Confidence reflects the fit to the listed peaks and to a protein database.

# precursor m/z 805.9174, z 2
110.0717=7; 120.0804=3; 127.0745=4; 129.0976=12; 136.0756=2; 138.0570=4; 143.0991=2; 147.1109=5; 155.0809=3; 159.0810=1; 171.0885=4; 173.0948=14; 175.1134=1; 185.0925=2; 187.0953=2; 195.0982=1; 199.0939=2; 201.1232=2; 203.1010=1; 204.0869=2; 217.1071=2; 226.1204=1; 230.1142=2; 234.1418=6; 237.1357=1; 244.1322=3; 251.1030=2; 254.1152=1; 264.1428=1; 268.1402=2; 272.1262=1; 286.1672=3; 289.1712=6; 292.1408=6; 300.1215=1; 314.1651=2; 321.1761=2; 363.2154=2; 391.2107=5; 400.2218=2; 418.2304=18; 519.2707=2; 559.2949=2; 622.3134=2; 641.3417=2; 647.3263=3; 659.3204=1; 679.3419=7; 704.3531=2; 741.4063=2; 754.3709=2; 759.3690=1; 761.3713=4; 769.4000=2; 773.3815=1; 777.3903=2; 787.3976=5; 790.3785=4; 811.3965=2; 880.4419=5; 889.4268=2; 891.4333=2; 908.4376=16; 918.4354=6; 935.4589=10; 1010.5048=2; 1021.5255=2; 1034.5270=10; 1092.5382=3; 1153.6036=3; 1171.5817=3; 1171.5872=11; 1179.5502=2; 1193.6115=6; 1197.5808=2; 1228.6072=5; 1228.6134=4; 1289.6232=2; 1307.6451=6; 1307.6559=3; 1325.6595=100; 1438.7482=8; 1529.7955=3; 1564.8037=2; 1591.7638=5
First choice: TAIPGHVQQGGFPSSK
Match probability: 99%
PTMs: none
Formula: C71H111N21O22
Precursor error: -0.6 ppm
Explained intensity: 63%
Bond coverage: 12 of 15
Observed mass: 1609.820 Da
Order taken from the database: T1-A2, G11-F12
Annotation: 110.0717 (immonium H); 120.0804 (immonium F); 147.1109 (y1); 155.0809 (b2-H2O); 173.0948 (b2); 185.0925 (PS internal); 234.1418 (y2); 237.1357 (HV internal); 254.1152 (PSS-H2O internal); 272.1262 (PSS internal); 292.1408 (PGH internal); 321.1761 (y3); 391.2107 (PGHV internal); 400.2218 (y4-H2O); 418.2304 (y4); 519.2707 (PGHVQ internal); 559.2949 (b6-H2O); 622.3134 (y6); 647.3263 (PGHVQQ internal); 679.3419 (y7); 790.3785 (y8-NH3); 918.4354 (y9-NH3); 935.4589 (y9); 1034.5270 (y10); 1171.5872 (y11); 1193.6115 (b12); 1228.6072 (y12); 1307.6451 (y13-H2O); 1325.6595 (y13); 1438.7482 (y14)

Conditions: The digest was prepared with trypsin.